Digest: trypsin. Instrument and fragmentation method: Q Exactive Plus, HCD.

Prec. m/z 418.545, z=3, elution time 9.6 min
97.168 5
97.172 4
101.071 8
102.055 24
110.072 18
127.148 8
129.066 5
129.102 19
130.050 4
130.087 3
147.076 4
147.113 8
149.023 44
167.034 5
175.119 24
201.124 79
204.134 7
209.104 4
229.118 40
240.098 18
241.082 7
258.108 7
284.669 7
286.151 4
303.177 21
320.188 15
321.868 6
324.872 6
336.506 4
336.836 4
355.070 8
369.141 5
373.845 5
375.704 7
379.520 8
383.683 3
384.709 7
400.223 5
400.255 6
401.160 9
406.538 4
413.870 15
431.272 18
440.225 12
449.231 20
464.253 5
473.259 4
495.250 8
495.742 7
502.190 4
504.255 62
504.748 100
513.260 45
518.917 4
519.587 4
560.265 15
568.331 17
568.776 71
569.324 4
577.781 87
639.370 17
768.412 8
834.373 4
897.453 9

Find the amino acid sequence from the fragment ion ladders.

The 3+ precursor at m/z 418.545 corresponds to a neutral mass of 1252.613 Da.

y series (read from the C-terminus; start 19.018, water plus a proton):
y1 175.119: +156.101 = R
y2 303.177: +128.058 = Q
y3 431.272: +128.095 = K
y4 568.331: +137.059 = H
y5 639.370: +71.039 = A
y6 768.412: +129.042 = E
y7 897.453: +129.041 = E
Going from the last y ion to the whole peptide (MH+): 356.17 = a gap that may be C(+125.05) + K (this step gives no order)

Result: {356.17}EEAHKQR, incomplete where a mass is shown.

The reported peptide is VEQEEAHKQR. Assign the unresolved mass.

VEQ accounts for the 356.17 gap (calc. 356.170).
Its calculated mass is 1252.616 Da, and the precursor gives 1252.613.

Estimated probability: 99%
Fragment matches: 175.12 [y1 +R]; 303.18 [y2 +Q]; 431.27 [y3 +K]; 568.33 [y4 +H]; 284.67 [y4²⁺]; 639.37 [y5 +A]; 320.19 [y5²⁺]; 768.41 [y6 +E]; 384.71 [y6²⁺]; 897.45 [y7 +E]; 449.23 [y7²⁺]; 513.26 [y8²⁺ +Q]; 577.78 [y9²⁺ +E]; 229.12 [b2 +VE]; 286.15 [y2-NH3]; 375.70 [y6-H2O²⁺]; 440.23 [y7-H2O²⁺]; 504.26 [y8-H2O²⁺]; 504.75 [y8-NH3²⁺]; 568.78 [y9-H2O²⁺]; 201.12 [a2]; 209.10 [internal AH]; 240.10 [internal EQ-H2O]; 258.11 [internal EQ]; 101.07 [immonium Q]; 102.06 [immonium E]; 110.07 [immonium H]